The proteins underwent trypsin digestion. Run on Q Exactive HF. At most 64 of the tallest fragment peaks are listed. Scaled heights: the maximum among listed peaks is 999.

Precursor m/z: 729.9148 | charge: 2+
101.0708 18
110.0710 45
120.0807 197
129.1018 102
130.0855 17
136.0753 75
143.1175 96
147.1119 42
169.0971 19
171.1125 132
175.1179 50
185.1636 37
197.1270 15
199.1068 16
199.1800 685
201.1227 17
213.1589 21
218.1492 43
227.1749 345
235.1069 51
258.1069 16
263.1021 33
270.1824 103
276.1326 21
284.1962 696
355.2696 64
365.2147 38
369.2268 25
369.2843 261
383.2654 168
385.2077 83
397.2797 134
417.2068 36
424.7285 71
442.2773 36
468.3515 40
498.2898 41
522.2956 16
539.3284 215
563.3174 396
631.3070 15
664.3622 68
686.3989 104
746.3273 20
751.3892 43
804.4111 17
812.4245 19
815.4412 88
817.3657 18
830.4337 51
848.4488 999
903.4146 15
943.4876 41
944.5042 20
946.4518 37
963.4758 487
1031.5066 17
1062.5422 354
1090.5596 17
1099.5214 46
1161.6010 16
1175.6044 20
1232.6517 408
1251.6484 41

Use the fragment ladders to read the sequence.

Precursor: m/z 729.9148; charge: 2+; neutral mass: 1457.815 Da.

y ladder as read from the C-terminus, with water plus a proton (19.018) as the base:
y1 147.1119: +128.0941 = K
y2 218.1492: +71.0373 = A
y3 365.2147: +147.0655 = F
y5 563.3174: +198.1027 = possibly P + T
y6 664.3622: +101.0448 = T
y7 751.3892: +87.0270 = S
y8 848.4488: +97.0596 = P
y9 963.4758: +115.0270 = D
y10 1062.5422: +99.0664 = V
y12 1232.6517: +170.1095 = possibly A + V, or G + L/I
Delta (MH+ - last y): 226.17 = perhaps L/I + L/I

From the N-terminus, the b series, with one proton (1.007) as its origin:
b2 227.1749: +226.1676 = perhaps L/I + L/I
b3 284.1962: +57.0213 = G
b4 397.2797: +113.0835 = L/I

These steps get as far as [226.1676 Da]GLVDPST[198.1027 Da]FAK, leaving the gaps open. L is written for L/I.

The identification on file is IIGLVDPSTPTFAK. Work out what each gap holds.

- II: calculated 226.168, observed 226.1676
- PT: calculated 198.100, observed 198.1027
Peptide mass: 1457.813 Da (calculated).

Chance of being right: 99%
Explained peaks:
120.0807,immonium F
129.1018,y1-H2O
130.0855,y1-NH3
143.1175,internal-IG-CO
147.1119,y1
171.1125,internal-IG
185.1636,internal-LV-CO
199.1068,internal-TP
199.1800,a2
201.1227,y2-NH3
213.1589,internal-LV
218.1492,y2
227.1749,b2
270.1824,internal-GLV
284.1962,b3
365.2147,y3
369.2843,a4
383.2654,internal-IGLV
385.2077,internal-GLVD
397.2797,b4
424.7285,y8^2
563.3174,y5
631.3070,internal-PSTPTF
664.3622,y6
751.3892,y7
830.4337,y8-H2O
848.4488,y8
946.4518,y9-NH3
963.4758,y9
1062.5422,y10
1232.6517,y12